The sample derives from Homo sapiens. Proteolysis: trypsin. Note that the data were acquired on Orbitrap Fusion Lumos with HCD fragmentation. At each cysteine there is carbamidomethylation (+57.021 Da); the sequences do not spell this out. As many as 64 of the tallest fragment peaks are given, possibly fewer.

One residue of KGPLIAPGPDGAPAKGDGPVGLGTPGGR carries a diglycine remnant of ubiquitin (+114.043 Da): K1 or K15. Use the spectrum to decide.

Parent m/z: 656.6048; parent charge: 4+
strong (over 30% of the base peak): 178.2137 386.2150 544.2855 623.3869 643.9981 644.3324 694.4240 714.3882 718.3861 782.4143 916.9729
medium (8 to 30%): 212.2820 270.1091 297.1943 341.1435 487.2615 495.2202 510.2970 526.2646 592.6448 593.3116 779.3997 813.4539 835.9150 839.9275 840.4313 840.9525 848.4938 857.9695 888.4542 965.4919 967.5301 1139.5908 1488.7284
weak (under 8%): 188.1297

K1 is the modified position, so the peptide reads K[GG]GPLIAPGPDGAPAKGDGPVGLGTPGGR. The signal assigned to y22+++ at 643.9981, b6 at 694.4240 and y16++ at 718.3861 is compatible with K1 and not with K15.

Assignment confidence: 0.99
Fragment ions:
| m/z | ion |
|---|---|
| 270.1091 | internal GPD |
| 297.1943 | internal PAK |
| 341.1435 | internal PDGA |
| 386.2150 | y4 |
| 487.2615 | y5 |
| 495.2202 | internal PGPDGA |
| 526.2646 | internal PAKGDG |
| 544.2855 | y6 |
| 592.6448 | y20+++ |
| 623.3869 | b5 |
| 643.9981 | y22+++ |
| 644.3324 | y22+++ iso1 |
| 694.4240 | b6 |
| 714.3882 | y8 |
| 718.3861 | y16++ |
| 782.4143 | y18++ |
| 813.4539 | y9 |
| 839.9275 | y19++ |
| 840.4313 | y19++ iso1 |
| 848.4938 | b8 |
| 888.4542 | y20++ |
| 916.9729 | y21++ |
| 965.4919 | y22++ |
| 967.5301 | y11 |